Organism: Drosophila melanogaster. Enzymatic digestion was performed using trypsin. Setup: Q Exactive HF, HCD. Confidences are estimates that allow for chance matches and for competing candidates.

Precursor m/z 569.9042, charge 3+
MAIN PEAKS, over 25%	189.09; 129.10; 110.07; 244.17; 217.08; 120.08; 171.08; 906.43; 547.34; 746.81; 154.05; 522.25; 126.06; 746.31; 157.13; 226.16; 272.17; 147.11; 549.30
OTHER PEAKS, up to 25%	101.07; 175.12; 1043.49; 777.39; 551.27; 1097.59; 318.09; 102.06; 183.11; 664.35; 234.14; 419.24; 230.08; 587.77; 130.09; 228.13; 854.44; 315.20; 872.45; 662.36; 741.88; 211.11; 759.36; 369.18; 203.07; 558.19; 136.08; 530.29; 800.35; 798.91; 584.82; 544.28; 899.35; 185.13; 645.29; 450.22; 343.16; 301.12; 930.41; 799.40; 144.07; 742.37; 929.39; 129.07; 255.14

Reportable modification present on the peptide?
None.

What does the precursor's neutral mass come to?
1706.691 Da, i.e. (m/z − 1.00728) × 3.

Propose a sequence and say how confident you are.
SESDDMHEDDKFPR (near certain, 99%)

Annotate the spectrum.
189.09 → a2
110.07 → immonium H
217.08 → b2
120.08 → immonium F
906.43 → y7
547.34 → y4
746.81 → y12^2 isotope
522.25 → y8^2
746.31 → y12^2
272.17 → y2
175.12 → y1
1043.49 → y8
777.39 → y6
318.09 → int SDD
102.06 → immonium E
419.24 → y3
587.77 → y9^2
662.36 → y5
255.14 → y2-NH3
Likely co-fragmented peptide: TDDHTSNQFITSESK (3+), giving y1 147.11, y2 234.14, y4 450.22, y5 551.27, y6 664.35, b8 899.35